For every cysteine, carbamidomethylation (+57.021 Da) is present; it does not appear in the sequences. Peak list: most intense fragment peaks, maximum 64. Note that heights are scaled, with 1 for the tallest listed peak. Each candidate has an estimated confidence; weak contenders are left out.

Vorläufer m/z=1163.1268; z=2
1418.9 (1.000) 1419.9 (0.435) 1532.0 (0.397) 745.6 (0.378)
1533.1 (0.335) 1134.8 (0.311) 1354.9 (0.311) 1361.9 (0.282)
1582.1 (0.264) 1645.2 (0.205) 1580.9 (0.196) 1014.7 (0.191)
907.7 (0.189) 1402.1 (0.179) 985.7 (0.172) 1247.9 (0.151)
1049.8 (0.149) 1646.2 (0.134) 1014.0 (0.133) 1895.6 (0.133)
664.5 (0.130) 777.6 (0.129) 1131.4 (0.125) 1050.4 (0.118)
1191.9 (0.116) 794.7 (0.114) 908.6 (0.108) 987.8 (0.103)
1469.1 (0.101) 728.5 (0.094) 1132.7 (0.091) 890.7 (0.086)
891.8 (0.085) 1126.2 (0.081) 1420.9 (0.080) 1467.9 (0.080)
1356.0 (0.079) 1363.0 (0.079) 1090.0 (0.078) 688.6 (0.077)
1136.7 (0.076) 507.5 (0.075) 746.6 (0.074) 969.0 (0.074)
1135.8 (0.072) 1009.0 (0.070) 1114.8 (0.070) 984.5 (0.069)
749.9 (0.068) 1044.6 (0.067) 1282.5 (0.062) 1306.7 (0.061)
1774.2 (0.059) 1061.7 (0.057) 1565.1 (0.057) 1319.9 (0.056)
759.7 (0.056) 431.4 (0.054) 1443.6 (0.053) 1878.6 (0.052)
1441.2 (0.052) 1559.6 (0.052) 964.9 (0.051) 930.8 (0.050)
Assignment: not identified
Measured neutral mass: 2324.239 Da

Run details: The analysed material came from Homo sapiens. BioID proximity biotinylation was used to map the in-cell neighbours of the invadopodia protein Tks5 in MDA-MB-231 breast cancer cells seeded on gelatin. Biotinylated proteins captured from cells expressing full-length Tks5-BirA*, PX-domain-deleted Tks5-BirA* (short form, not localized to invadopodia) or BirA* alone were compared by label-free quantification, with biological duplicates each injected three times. The sample: strain: MDA-MB-231; material: cells; extract: avidin pulldown of biotinylated proteins. Enzyme: trypsin. Measurements were performed with LTQ Orbitrap Velos as the instrument. Fragment tolerance: 0.5 m/z.